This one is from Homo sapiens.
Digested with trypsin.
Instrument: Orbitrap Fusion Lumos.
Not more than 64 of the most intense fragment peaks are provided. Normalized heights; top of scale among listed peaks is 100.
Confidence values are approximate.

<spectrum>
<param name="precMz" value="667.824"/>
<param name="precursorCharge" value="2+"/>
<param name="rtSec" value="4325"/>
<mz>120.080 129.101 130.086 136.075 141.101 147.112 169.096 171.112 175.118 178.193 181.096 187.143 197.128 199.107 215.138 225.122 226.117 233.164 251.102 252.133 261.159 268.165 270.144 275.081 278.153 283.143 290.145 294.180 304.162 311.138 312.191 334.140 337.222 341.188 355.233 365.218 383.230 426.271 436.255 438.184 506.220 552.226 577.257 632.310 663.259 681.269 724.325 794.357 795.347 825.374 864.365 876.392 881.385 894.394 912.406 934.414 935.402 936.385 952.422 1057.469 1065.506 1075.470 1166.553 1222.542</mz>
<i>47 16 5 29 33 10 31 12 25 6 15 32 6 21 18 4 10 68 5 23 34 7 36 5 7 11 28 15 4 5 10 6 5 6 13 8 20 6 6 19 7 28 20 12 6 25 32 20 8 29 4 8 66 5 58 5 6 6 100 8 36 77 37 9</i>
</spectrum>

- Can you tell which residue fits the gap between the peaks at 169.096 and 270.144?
  The gap equals 101.048 and corresponds to threonine (T), which has a residue mass of 101.048.

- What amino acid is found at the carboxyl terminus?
  Lysine (K)

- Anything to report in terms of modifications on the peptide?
  Yes. The peptide carries the following: carbamidomethylation on C10.

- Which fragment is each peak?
  129.101 y1-H2O, 130.086 y1-NH3, 141.101 a2, 147.112 y1, 169.096 b2, 171.112 internal PT-CO, 181.096 internal PT-H2O, 187.143 internal TL-CO, 197.128 internal TL-H2O, 199.107 internal PT, 215.138 internal TL, 252.133 b3-H2O, 270.144 b3, 275.081 internal NC(cam), 278.153 y2, 294.180 internal PTL-H2O, 312.191 internal PTL, 355.233 a4, 365.218 b4-H2O, 383.230 b4, 436.255 b5-H2O, 438.184 y3, 552.226 y4, 632.310 y11^2, 663.259 y5-H2O, 681.269 y5, 794.357 y6, 864.365 y7-NH3, 881.385 y7, 934.414 y8-H2O, 935.402 y8-NH3, 952.422 y8, 1065.506 y9, 1166.553 y10

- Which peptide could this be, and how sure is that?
  APTLASLENC(cam)MK [near certain]
Probable co-eluting peptide: LFYSTFATDDR (2+), giving 175.118 y1, 261.159 b2, 290.145 y2, 506.220 y4, 577.257 y5, 724.325 y6, 825.374 y7, 912.406 y8, 1075.470 y9, 1222.542 y10